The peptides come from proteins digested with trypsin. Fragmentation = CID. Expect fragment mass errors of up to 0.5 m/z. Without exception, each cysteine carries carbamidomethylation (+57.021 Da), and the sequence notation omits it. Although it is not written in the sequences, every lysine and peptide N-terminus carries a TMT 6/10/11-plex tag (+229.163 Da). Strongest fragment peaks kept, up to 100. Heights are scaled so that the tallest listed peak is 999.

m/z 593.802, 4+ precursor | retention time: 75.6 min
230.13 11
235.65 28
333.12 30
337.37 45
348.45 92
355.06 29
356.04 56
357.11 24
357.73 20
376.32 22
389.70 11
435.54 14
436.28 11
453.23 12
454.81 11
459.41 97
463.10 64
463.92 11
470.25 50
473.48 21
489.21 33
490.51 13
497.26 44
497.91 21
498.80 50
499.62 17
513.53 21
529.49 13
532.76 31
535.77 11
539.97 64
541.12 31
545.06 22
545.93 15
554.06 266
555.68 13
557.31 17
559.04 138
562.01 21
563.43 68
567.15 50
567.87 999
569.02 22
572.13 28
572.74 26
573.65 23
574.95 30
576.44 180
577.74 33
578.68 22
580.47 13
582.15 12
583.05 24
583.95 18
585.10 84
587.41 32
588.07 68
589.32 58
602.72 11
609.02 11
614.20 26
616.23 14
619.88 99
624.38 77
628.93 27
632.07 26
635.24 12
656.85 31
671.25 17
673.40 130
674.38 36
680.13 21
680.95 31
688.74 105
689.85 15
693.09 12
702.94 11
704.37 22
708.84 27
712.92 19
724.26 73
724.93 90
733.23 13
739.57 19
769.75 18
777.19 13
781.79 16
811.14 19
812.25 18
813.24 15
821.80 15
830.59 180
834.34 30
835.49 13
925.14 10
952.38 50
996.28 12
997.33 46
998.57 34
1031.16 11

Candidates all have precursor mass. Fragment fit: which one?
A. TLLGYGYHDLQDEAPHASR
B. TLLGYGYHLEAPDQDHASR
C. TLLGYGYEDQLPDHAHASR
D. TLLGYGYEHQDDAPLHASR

TLLGYGYHLEAPDQDHASR (B). Count of matched b and y ions: 23 for A, 32 for B, 19 for C and 24 for D.

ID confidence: 99%
Annotation:
333.12  y3
459.41  y12 3+
470.25  y4
498.80  y9 2+
567.15  y5-H2O
567.87  b8 2+
585.10  y5
614.20  b4
619.88  y11 2+
624.38  b9 2+
688.74  b10 2+ or y12 2+
724.26  b11 2+
830.59  b13 2+
834.34  b6
835.49  b6 iso1
997.33  b7